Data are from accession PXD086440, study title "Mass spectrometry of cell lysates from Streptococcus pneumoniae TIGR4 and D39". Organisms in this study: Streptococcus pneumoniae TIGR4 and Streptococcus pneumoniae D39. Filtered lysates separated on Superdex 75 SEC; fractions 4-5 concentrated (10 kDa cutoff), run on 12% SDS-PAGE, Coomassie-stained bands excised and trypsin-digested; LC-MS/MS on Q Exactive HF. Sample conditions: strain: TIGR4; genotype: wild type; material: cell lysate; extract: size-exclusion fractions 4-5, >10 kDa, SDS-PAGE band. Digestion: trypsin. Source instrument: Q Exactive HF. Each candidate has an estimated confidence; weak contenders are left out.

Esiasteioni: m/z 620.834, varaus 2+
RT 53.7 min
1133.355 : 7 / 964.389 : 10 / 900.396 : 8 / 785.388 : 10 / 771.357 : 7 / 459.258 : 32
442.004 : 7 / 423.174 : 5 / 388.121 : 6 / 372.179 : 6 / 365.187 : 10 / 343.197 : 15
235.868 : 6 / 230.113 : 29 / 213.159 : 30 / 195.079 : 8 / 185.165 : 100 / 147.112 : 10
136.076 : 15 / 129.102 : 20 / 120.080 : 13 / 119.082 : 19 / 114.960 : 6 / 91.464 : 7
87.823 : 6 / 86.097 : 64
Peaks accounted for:
86.097 Imm-L/I
129.102 y1-H2O
136.076 Imm-Y
147.112 y1
230.113 b2
343.197 b3
459.258 y4
785.388 y6
Sequence: TQLIYYPSQK
Conf.: 99%
Formula: C58H89N13O17
Calculated mass: 1239.6499 Da
Share of listed intensity explained: 43%
Bonds covered: 5 of 9
Source protein: Choline binding protein PcpA (pcpA, A0A0H2ZN79)
Organism: Streptococcus pneumoniae
Observed mass: 1239.653 Da
Order not shown by the fragments: T1-Q2, P7-Q9